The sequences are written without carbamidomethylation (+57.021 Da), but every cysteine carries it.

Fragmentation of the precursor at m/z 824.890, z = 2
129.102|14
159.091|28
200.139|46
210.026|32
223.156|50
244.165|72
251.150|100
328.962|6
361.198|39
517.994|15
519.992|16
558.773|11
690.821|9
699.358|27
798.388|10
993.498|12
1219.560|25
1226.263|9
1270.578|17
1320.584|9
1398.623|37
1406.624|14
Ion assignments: y_1-H2O (129.102); immonium W (159.091); a_2 (223.156); y_2 (244.165); b_2 (251.150); b_3-H2O (361.198); b_7 (798.388); y_11 (1398.623)
Sequence: HLQYANACNFWPK (confidence 90%)
Mods: only the fixed ones; Calculated mass: 1647.7616 Da; Bonds covered: 3 of 12; Observed mass: 1647.765 Da; Order not shown by the fragments: H1-L2, Q3-A7, C8-W11, P12-K13

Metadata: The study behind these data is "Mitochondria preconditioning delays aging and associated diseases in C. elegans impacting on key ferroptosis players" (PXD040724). The biological source of the sample is Caenorhabditis elegans. The protease used was trypsin. Recorded on Q Exactive.